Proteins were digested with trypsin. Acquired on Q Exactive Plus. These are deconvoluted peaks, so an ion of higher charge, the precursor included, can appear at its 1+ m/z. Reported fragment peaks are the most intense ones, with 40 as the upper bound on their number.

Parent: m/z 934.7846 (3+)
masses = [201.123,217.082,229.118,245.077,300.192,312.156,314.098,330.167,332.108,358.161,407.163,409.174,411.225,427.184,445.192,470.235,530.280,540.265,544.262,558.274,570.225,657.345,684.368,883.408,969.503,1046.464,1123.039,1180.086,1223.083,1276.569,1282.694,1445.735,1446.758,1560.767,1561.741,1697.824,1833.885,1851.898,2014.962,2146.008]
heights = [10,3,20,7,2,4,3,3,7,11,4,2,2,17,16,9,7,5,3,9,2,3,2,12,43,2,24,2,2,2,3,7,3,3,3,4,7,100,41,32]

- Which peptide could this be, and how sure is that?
  LDESLVMYPGHDYGQKPTSTIGHEK
How sure: 99%

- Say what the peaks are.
  a(2) at 201.123, int(ES) at 217.082, b(2) at 229.118, int(DE) at 245.077, int(SLV) at 300.192, int(DES-H2O) at 314.098, a(3) at 330.167, int(DES) at 332.108, b(3) at 358.161, b(4)-H2O at 427.184, b(4) at 445.192, y(4) at 470.235, a(5) at 530.280, b(5)-H2O at 540.265, b(5) at 558.274, b(6) at 657.345, y(6) at 684.368, y(9) at 969.503, y(20)^2 at 1123.039, y(13) at 1445.735, y(14) at 1560.767, y(15) at 1697.824, y(17)-H2O at 1833.885, y(17) at 1851.898, y(18) at 2014.962, y(19) at 2146.008

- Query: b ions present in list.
  b2, b3, b4, b5 and b6.

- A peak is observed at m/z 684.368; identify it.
  You are looking at y(6) at m/z 684.368, which corresponds to the last 6 residues (TIGHEK), charge 1+.